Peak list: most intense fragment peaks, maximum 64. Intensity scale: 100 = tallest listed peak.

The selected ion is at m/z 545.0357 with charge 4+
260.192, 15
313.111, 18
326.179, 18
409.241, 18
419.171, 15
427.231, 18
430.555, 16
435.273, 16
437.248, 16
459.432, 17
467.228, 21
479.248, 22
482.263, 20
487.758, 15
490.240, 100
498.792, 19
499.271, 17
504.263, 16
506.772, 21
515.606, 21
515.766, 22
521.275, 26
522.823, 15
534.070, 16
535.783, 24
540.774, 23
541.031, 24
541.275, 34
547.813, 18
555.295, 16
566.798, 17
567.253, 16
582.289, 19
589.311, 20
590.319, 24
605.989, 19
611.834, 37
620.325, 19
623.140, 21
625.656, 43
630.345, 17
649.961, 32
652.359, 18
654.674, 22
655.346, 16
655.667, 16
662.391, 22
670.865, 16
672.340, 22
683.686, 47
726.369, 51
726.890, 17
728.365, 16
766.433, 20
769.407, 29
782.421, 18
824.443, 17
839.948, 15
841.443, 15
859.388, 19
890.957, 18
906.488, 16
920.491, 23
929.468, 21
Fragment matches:
mz,ion
490.240,y4
499.271,b10²⁺
540.774,precursor-NH3⁴⁺
582.289,y10-NH3²⁺
589.311,y5
611.834,b12²⁺
625.656,y17³⁺
654.674,y18³⁺
683.686,y19³⁺
726.369,y6
929.468,y17-NH3²⁺
Sequence: KSSPTPRATAPQTQHVSPMR, probable
Modifications: none
Error: -1.6 ppm
Share of listed intensity explained: 28%
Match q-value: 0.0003
Taxon: Mus musculus
Observed mass: 2176.114 Da
Residues the ladder does not order: P4-A10, P11-Q12, T13-Q14, S17-R20

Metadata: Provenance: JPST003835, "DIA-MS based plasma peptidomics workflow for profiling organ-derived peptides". Sample origin: Mus musculus. Conditions of this sample: material: pancreas; extract: endogenous peptide extract. There was no protease digestion in this experiment. Analysis was carried out on timsTOF HT.